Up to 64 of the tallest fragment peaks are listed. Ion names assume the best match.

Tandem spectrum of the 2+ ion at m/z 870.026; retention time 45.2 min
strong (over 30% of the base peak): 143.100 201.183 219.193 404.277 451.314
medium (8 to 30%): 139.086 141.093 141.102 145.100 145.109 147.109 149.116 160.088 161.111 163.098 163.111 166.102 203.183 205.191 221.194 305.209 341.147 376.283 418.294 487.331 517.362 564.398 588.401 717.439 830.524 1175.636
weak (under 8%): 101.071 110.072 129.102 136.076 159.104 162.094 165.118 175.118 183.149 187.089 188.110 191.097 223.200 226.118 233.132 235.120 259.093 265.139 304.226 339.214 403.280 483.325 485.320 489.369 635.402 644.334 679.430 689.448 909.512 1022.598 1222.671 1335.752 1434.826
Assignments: tag ion (305.209), a1 (376.283), b1 (404.277), y1 (451.314), a2 (489.369), b2 (517.362), y2 (564.398), b3 (588.401), y3 (679.430), a4 (689.448), b4 (717.439), b5 (830.524), y5 (909.512), y6 (1022.598), b8 (1175.636), y8 (1222.671), y9 (1335.752)
Candidate: [iTRAQ8plex]-VIAELTEN[Deamidated]LK[iTRAQ8plex]
Estimated confidence: confident, 99%
Modified residues: an iTRAQ 8-plex tag on the N-terminus, deamidation on N8 and an iTRAQ 8-plex tag on K10 | Calculated monoisotopic mass: 1738.0338 Da | Protein: Tritium exchange subunit (MAE_45040, B0JTM3) | Location: 38-47 | Organism: Microcystis aeruginosa

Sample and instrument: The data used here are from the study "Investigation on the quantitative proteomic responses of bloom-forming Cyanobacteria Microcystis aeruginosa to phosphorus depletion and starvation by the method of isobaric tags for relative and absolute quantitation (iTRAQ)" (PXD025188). The origin of the sample is Microcystis aeruginosa. The sample: strain: FACHB-905; material: cells; medium: BG-11 with varied phosphorus; time: 7 days; mixed conditions: phosphorus 5.4 mg/L (2 replicates), 0.054 mg/L (3 replicates), 0 mg/L (3 replicates); fraction: SCX fraction 6. Cleaved with trypsin. Instrument: Q Exactive HF (fragmentation by HCD).